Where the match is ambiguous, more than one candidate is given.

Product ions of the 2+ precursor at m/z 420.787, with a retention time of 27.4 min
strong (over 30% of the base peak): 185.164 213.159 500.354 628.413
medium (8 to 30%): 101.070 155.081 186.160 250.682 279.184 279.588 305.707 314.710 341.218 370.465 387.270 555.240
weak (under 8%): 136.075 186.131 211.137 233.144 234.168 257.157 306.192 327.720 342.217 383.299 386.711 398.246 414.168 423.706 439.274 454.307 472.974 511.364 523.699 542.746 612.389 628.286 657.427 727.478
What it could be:
* LVQLLVR 95%
Elemental formula: C39H73N11O9
Matched intensity: 67%
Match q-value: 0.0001
What each peak is: [(387.270, "y3"), (500.354, "y4"), (250.682, "y4++"), (628.413, "y5"), (314.710, "y5++"), (727.478, "y6"), (213.159, "b2"), (341.218, "b3"), (454.307, "b4"), (257.157, "y2-NH3"), (306.192, "y5-NH3++"), (185.164, "a2"), (101.070, "imm(Q)")]

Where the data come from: Source species: Homo sapiens. Proteomic effects of CRISPR/Cas9-mediated POR knockdown in the human hepatic cell line HepaRG were studied. Two independent POR knockdown lines were compared with a vector control line using label-free LC-MS/MS, with three biological replicates each. Sample details: strain: HepaRG; material: differentiated HepaRG cells. Peptides were produced with trypsin as the protease. Instrument of acquisition: 6550 iFunnel Q-TOF LC/MS.